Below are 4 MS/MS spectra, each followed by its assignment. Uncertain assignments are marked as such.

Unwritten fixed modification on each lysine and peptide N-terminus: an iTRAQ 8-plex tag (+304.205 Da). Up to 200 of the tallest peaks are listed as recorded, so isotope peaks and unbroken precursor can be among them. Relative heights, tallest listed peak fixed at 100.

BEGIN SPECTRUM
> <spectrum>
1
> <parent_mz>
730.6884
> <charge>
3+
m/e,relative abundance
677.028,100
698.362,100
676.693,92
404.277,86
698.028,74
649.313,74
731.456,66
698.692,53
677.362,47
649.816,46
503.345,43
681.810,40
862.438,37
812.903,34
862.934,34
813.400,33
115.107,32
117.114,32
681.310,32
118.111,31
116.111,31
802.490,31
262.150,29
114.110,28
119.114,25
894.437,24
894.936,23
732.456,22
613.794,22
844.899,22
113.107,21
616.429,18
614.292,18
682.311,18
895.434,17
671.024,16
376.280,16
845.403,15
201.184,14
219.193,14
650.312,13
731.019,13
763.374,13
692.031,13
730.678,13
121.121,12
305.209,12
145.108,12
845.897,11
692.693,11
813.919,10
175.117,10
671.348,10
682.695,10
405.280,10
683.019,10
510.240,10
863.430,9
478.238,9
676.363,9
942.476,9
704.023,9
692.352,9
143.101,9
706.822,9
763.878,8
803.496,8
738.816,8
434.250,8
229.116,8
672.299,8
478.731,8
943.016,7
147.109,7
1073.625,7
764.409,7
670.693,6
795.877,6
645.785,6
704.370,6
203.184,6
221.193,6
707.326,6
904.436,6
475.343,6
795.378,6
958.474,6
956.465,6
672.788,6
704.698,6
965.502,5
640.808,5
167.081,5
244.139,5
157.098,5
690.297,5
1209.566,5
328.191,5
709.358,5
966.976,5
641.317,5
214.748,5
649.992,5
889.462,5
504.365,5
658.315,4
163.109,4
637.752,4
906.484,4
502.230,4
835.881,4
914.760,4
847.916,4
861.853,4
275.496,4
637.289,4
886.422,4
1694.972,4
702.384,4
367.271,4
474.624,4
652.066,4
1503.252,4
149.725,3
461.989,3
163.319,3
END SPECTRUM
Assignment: VVIDAPSSPSNSM[+15.9949]RS[+79.9663]SR [60%] or VVIDAPSSPSNS[+79.9663]M[+15.9949]RSSR [15%] or VVIDAPSSPS[+79.9663]NSM[+15.9949]RSSR [10%] or VVIDAPSSPSNSM[+15.9949]RSS[+79.9663]R [5%]
Protein match: Myosin B (C6JVY4)
Organism: Phaeodactylum tricornutum
Fragment matches (best match): 698.362 = precursor-H3PO4+++ M+1; 404.277 = b1; 698.028 = precursor-H3PO4+++; 698.692 = precursor-H3PO4+++ M+2; 503.345 = b2; 681.810 = y13-H3PO4++ M+1; 115.107 = reporter ion; 117.114 = reporter ion; 681.310 = y13-H3PO4++; 118.111 = reporter ion; 116.111 = reporter ion; 802.490 = b5; 262.150 = y2; 114.110 = reporter ion; 119.114 = reporter ion; 844.899 = y16-H3PO4++; 113.107 = reporter ion; 616.429 = b3; 682.311 = y13-H3PO4++ M+2; 376.280 = a1; 845.403 = y16-H3PO4++ M+1; 731.019 = precursor+++ M+1; 730.678 = precursor+++; 121.121 = reporter ion; 305.209 = whole tag; 845.897 = y16-H3PO4++ M+2; 175.117 = y1; 405.280 = b1 M+1; 803.496 = b5 M+1; 738.816 = y14-H3PO4++; 645.785 = y12-H3PO4++; 244.139 = y2-H2O

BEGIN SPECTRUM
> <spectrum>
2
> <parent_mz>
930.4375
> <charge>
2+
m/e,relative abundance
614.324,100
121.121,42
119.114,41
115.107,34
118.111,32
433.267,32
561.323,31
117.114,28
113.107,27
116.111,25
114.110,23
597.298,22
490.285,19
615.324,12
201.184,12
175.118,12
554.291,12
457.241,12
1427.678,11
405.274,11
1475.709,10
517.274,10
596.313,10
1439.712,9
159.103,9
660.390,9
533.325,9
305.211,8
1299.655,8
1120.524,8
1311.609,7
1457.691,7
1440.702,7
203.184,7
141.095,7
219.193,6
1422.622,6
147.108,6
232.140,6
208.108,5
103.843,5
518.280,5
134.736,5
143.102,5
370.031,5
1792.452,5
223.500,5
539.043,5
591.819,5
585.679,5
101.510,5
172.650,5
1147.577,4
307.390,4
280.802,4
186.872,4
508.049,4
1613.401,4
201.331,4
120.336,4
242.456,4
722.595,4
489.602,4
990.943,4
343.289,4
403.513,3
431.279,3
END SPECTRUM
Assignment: QGAVTGSSSS[+79.9663]PPSTGR [70%] or QGAVTGSS[+79.9663]SSPPSTGR [5%] or QGAVTGS[+79.9663]SSSPPSTGR [5%] or QGAVT[+79.9663]GSSSSPPSTGR [5%]
Protein match: CUE domain-containing protein (PTTT1_LOCUS3880, A0A8J9RYQ3)
Organism: Phaeodactylum tricornutum
Fragment matches (best match): 614.324 = y6; 121.121 = reporter ion; 119.114 = reporter ion; 115.107 = reporter ion; 118.111 = reporter ion; 433.267 = b1; 561.323 = b3; 117.114 = reporter ion; 113.107 = reporter ion; 116.111 = reporter ion; 114.110 = reporter ion; 597.298 = y6-NH3; 490.285 = b2; 615.324 = y6 M+1; 175.118 = y1; 405.274 = a1; 517.274 = y5; 596.313 = y6-H2O; 660.390 = b4; 533.325 = a3; 305.211 = whole tag; 1422.622 = b12-H2O; 232.140 = y2; 518.280 = y5 M+1

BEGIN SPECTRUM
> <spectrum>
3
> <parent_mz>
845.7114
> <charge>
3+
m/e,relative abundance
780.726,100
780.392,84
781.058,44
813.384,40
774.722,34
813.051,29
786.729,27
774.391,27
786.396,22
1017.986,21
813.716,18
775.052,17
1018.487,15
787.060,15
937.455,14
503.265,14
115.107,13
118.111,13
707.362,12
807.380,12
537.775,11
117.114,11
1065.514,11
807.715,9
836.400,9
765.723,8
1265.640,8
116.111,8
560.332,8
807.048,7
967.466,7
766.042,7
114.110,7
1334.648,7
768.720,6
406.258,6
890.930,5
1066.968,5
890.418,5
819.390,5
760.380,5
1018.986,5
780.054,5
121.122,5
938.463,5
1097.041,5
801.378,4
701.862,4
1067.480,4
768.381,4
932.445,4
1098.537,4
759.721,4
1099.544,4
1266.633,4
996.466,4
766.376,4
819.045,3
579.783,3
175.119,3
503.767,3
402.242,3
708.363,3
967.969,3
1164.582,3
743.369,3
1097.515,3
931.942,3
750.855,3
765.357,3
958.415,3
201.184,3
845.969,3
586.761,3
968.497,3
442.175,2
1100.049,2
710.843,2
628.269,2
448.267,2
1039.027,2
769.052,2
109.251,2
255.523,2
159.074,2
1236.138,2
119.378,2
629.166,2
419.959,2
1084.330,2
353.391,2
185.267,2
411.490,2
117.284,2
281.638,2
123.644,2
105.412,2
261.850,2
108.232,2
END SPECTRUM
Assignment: TAT[+79.9663]SRSDS[+79.9663]TVQTEGTTATTR [65%] or TATS[+79.9663]RSDS[+79.9663]TVQTEGTTATTR [15%] or TATSRS[+79.9663]DS[+79.9663]TVQTEGTTATTR [10%] or T[+79.9663]ATSRSDS[+79.9663]TVQTEGTTATTR [5%]
Protein match: Uncharacterized protein (PHATRDRAFT_48341, B7G6T2)
Organism: Phaeodactylum tricornutum
Fragment matches (best match): 813.384 = precursor-H3PO4+++ M+1; 813.051 = precursor-H3PO4+++; 813.716 = precursor-H3PO4+++ M+2; 937.455 = y9; 503.265 = b7-H3PO4++; 115.107 = reporter ion; 118.111 = reporter ion; 707.362 = y7; 117.114 = reporter ion; 1065.514 = y10; 836.400 = y8; 1265.640 = y12; 116.111 = reporter ion; 560.332 = b3-H3PO4; 114.110 = reporter ion; 1334.648 = y13-H3PO4; 406.258 = b1; 890.418 = y17-H3PO4++; 819.390 = y8-NH3; 121.122 = reporter ion; 938.463 = y9 M+1; 801.378 = b12-H3PO4++; 1266.633 = y12 M+1; 175.119 = y1; 503.767 = b7-H3PO4++ M+1; 402.242 = b5-H3PO4++; 708.363 = y7 M+1; 1164.582 = y11; 750.855 = b11-H3PO4++; 586.761 = b8-H3PO4++

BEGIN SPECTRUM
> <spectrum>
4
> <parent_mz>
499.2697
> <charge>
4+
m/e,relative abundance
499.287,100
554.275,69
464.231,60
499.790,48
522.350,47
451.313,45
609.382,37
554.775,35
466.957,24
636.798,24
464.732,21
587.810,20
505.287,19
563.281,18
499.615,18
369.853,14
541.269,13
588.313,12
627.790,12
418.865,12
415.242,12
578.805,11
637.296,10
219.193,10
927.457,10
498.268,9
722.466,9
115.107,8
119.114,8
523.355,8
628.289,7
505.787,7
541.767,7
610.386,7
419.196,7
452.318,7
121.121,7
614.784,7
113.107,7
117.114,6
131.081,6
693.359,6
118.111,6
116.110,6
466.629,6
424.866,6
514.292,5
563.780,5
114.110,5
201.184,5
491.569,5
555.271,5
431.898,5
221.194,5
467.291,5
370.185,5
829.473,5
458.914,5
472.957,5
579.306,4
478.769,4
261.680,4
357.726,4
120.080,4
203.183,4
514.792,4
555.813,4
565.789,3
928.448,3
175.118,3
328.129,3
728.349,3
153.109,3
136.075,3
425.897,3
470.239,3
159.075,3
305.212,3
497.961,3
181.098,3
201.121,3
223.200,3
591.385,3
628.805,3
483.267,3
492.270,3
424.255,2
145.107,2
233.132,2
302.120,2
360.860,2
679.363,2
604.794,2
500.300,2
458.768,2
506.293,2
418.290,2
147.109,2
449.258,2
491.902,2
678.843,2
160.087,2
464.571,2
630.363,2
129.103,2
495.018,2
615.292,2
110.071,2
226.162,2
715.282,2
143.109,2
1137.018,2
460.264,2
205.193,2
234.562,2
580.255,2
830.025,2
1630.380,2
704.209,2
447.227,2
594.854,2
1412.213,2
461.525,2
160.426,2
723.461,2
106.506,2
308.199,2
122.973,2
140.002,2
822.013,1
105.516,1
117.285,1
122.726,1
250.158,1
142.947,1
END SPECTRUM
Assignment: ARS[+79.9663]LDPTM[+15.9949]ISAK [99%]
Explained intensity: 53%
Cleavages seen: 6 of 11
Protein match: Uncharacterized protein (PTTT1_LOCUS42204, A0A8J9TJW7)
Organism: Phaeodactylum tricornutum
Residues whose order the peaks leave open: A1-D5, P6-T7
Fragment matches: 554.275 = b7-H2O++; 464.231 = b5++; 522.350 = y2; 451.313 = y1; 609.382 = y3; 554.775 = b7-H2O++ M+1; 636.798 = b8++; 464.732 = b5++ M+1; 587.810 = b8-H3PO4++; 563.281 = b7++; 588.313 = b8-H3PO4++ M+1; 627.790 = b8-H2O++; 415.242 = b5-H3PO4++; 637.296 = b8++ M+1; 927.457 = b5; 722.466 = y4; 115.107 = reporter ion; 119.114 = reporter ion; 523.355 = y2 M+1; 628.289 = b8-H2O++ M+1; 610.386 = y3 M+1; 419.196 = int M[+15.9949]ISA; 452.318 = y1 M+1; 121.121 = reporter ion; 113.107 = reporter ion; 117.114 = reporter ion; 131.081 = int SA-CO; 118.111 = reporter ion; 116.110 = reporter ion; 514.292 = b7-H3PO4++; 563.780 = b7++ M+1; 114.110 = reporter ion; 829.473 = b5-H3PO4; 261.680 = y2++; 357.726 = b4-H3PO4++; 514.792 = b7-H3PO4++ M+1; 728.349 = b10-NH3++; 159.075 = int SA; 305.212 = whole tag; 201.121 = int IS; 483.267 = precursor-CH4SO++++; 495.018 = precursor-NH3++++; 226.162 = y1++

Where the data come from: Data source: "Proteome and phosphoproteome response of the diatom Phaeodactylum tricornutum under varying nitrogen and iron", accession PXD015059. The biological source of the sample is Phaeodactylum tricornutum. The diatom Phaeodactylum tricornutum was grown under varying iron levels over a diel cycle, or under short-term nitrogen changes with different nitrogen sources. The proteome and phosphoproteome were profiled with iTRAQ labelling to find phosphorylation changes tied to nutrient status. enzyme=trypsin. The instrument used was LTQ Orbitrap Velos.